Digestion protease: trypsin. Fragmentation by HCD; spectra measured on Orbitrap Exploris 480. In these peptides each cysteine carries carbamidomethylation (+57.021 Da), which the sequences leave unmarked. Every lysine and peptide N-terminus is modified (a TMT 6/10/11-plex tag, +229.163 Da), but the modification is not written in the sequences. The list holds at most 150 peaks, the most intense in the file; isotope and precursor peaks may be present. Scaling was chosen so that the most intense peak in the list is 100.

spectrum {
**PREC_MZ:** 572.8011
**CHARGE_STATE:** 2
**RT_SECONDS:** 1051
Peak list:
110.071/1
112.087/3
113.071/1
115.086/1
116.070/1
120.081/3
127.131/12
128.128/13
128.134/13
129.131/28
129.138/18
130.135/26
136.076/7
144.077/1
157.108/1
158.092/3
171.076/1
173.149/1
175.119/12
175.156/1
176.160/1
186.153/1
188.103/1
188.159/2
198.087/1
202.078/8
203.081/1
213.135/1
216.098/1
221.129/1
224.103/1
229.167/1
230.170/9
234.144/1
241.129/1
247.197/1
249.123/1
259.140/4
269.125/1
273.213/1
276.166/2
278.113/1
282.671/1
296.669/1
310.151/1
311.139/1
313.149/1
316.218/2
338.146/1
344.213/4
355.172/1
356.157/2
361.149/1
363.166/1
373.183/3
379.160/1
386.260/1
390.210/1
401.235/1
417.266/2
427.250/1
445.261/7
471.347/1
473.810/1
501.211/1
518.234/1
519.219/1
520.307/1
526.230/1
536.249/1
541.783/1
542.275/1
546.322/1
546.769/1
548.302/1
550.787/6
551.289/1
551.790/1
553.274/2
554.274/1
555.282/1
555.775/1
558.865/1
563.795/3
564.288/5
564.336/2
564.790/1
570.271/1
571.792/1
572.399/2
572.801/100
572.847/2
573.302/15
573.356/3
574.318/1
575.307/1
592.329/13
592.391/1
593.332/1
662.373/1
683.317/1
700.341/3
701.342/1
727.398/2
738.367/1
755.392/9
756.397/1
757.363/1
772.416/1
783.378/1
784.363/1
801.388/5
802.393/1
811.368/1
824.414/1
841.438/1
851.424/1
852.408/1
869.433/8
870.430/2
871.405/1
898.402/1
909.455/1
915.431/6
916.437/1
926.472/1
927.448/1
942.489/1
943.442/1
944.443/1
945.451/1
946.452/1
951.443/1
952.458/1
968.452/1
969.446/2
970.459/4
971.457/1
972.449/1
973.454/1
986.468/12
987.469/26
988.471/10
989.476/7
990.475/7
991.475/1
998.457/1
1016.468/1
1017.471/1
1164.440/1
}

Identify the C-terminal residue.
R, arginine.

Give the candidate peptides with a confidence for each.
{"NTFYNTR": "99%"}

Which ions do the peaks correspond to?
ion	m/z
immonium R-NH3	112.09
immonium F	120.08
reporter	127.13
reporter	128.13
reporter	128.13
reporter	129.13
reporter	129.14
reporter	130.14
immonium Y	136.08
y1-H2O	157.11
y1-NH3	158.09
y1	175.12
internal NT-CO	188.10
internal NT-H2O	198.09
internal NT	216.10
internal TF-CO	221.13
cleaved tag	230.17
internal TF	249.12
y2-NH3	259.14
y2	276.17
internal YN	278.11
internal FY	311.14
a1	316.22
b1	344.21
internal YNT-H2O	361.15
y3-NH3	373.18
internal YNT	379.16
y3	390.21
a2	417.27
b2-H2O	427.25
b2	445.26
internal TFYN	526.23
y4-NH3	536.25
y4	553.27
y4 isotope	554.27
precursor-H2O++	563.80
precursor-NH3++	564.29
a3	564.34
precursor-NH3++ isotope	564.79
precursor++	572.80
precursor++ isotope	573.30
b3-NH3	575.31
b3	592.33
b3 isotope	593.33
y5-NH3	683.32
y5	700.34
y5 isotope	701.34
a4	727.40
b4-NH3	738.37
b4	755.39
b4 isotope	756.40
y6-H2O	783.38
y6-NH3	784.36
y6	801.39
y6 isotope	802.39
a5	841.44
b5-H2O	851.42
b5-NH3	852.41
b5	869.43
b5 isotope	870.43

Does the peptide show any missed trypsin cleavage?
No missed sites.

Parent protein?
Fe-S cluster assembly protein SufD (sufD, A0AAD1DYC4, Chryseobacterium indologenes), residues 177 to 183; it is shared, with other genes numbering 3.

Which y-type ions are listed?
y1, y2, y3, y4, y5 and y6.

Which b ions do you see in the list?
b1, b2, b3, b4 and b5.